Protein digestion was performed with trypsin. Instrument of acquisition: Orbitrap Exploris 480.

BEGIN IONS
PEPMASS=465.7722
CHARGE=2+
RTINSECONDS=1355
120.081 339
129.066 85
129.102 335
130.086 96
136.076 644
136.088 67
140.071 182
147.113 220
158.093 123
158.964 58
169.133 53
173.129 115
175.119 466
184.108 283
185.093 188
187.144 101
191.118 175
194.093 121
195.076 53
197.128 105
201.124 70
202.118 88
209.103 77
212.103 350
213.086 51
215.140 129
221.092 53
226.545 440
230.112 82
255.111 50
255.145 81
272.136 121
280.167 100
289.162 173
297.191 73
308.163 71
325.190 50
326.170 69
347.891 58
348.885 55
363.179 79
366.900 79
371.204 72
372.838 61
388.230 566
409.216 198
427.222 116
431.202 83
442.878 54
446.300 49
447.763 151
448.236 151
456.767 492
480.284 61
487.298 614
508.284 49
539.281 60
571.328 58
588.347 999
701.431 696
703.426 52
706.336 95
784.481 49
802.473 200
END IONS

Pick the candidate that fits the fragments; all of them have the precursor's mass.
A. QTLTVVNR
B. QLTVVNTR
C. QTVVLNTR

The answer is A. Per candidate, the matched b and y ions number 8 for A, 3 for B and 4 for C.

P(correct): 0.99
What each peak is:
- y5, 588.35
- y6, 701.43
- y4, 487.30
- y3, 388.23
- precursor-H2O++, 456.77
- y1, 175.12
- b2-H2O, 212.10
- y7, 802.47
- y2, 289.16
- int(TL), 215.14
- y1-NH3, 158.09
- y2-NH3, 272.14
- b4-NH3, 427.22
- int(TV-CO), 173.13
- int(TL-H2O), 197.13
- int(TL-CO), 187.14
- a2, 202.12
- b2, 230.11
- y3-NH3, 371.20
- int(TV), 201.12
- b3-NH3, 326.17
- b2-NH3, 213.09
- b3-H2O, 325.19